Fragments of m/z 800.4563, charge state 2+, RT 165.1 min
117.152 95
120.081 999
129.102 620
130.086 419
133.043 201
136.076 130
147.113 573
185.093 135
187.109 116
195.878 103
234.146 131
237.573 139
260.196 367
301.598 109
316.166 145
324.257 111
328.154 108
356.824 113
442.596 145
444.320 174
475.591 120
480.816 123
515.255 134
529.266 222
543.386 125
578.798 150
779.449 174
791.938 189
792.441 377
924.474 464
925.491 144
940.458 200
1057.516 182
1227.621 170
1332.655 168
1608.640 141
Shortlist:
- (carb)-SRLDTLAQEVALLK (prob. 0.30)
- another sequence or form (prob. 0.70)
Neutral mass: 1598.898 Da
Matched peaks: 129.10 is y_1-H2O, 130.09 is y_1-NH3, 147.11 is y_1, 260.20 is y_2, 444.32 is y_4, 515.26 is b_4, 529.27 is b_9 2+, 543.39 is y_5, 578.80 is b_10 2+, 791.94 is prec-NH3 2+, 1057.52 is b_9, 1227.62 is b_11

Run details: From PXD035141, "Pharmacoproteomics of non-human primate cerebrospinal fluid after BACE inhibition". The analysed material came from Macaca mulatta. Sample conditions: material: cerebrospinal fluid. Protease: trypsin. Instrument: Q Exactive (fragmentation by HCD).